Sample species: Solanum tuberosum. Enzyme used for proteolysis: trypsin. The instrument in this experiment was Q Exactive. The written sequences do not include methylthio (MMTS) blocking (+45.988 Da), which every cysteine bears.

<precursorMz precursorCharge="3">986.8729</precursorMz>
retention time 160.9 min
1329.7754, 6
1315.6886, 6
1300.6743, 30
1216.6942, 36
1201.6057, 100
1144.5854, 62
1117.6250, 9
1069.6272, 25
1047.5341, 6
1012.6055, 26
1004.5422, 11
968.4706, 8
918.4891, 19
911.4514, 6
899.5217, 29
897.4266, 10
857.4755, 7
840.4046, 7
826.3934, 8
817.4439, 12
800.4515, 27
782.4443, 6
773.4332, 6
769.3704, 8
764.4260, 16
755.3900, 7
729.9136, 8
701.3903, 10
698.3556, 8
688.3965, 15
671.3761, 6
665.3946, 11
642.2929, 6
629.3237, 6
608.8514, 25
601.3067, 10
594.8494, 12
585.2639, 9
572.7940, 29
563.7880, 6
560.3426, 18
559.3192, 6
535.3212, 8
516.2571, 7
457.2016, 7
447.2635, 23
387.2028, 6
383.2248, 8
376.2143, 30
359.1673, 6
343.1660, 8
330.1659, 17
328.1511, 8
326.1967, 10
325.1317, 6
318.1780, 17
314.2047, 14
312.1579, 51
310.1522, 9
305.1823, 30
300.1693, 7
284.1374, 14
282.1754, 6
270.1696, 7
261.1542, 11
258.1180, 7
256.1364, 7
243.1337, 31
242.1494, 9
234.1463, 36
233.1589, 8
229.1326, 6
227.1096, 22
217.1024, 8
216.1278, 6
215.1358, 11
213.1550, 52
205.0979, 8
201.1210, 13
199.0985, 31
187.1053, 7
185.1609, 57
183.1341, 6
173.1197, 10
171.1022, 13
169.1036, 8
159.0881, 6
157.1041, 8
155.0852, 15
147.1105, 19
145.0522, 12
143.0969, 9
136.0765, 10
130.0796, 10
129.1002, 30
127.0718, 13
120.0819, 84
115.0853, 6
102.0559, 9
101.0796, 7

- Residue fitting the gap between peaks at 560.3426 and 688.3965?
  Here the gap is 128.0539, a match for glutamine (Q) with its residue mass of 128.0586.

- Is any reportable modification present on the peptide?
  No, none.

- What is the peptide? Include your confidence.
  VLTSGDKVVLGFLESLVGPETEQLAAASK
Estimated confidence: confident

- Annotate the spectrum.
  y1 147.1105, y2 234.1463, y3 305.1823, y4 376.2143, y6 560.3426, y7 688.3965, y8 817.4439, y9 918.4891, y10 1047.5341, y11 1144.5854, y11++ 572.7940, y12 1201.6057, y12++ 601.3067, y13 1300.6743, b3 314.2047, b7 701.3903, b8 800.4515, b9 899.5217, b10 1012.6055, b11 1069.6272, b11++ 535.3212, b12 1216.6942, b12++ 608.8514, b13 1329.7754, b13++ 665.3946, b14++ 729.9136, b15++ 773.4332, y7-NH3 671.3761, y11-H2O++ 563.7880, b4-H2O 383.2248, b8-H2O 782.4443, b15-H2O++ 764.4260, internal GF 205.0979, internal QL 242.1494, internal LE 243.1337, internal LES-H2O 312.1579, internal PET 328.1511, internal LES 330.1659, imm E 102.0559, imm F 120.0819

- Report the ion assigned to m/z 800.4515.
  m/z 800.4515 is identified as b8, representing the first 8 residues (VLTSGDKV), charge 1+.